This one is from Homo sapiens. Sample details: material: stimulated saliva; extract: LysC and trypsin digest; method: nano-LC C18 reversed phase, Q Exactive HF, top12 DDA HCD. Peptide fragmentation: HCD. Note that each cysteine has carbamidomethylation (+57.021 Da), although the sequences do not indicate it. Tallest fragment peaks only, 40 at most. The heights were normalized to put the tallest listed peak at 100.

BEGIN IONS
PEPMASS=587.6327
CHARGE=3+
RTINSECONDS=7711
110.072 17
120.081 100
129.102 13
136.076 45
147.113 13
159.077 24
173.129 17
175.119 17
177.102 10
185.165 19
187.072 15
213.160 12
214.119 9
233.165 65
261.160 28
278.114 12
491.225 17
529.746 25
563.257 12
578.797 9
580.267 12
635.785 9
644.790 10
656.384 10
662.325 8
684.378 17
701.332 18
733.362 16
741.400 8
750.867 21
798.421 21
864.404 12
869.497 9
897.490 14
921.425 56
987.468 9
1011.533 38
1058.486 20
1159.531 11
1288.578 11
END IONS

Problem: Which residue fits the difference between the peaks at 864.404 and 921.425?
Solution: Measured gap 57.021 versus residue mass 57.021: a match to glycine (G).

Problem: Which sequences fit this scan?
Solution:
* FLVIETHGMAVSWDR (prob. 99%)

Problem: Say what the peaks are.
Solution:
- imm. H, 110.072
- imm. F, 120.081
- y1, 175.119
- internal LV-CO, 185.165
- internal LV, 213.160
- a2, 233.165
- b2, 261.160
- y9^2, 529.746
- y4, 563.257
- y10^2, 580.267
- y11-H2O^2, 635.785
- y11^2, 644.790
- y5, 662.325
- y12^2, 701.332
- y6, 733.362
- y13^2, 750.867
- y7, 864.404
- b8, 897.490
- y8, 921.425
- y9, 1058.486
- y10, 1159.531
- y11, 1288.578

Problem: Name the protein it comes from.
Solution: Mucin-5B (MUC5B, Q9HC84), residues 992 to 1006.

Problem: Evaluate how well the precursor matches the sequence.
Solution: Theory gives m/z 587.6311; the error is then +2.7 ppm.

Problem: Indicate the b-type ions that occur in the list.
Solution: b2 and b8.

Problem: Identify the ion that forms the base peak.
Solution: m/z 120.081 is identified as imm. F, representing the immonium ion of phenylalanine.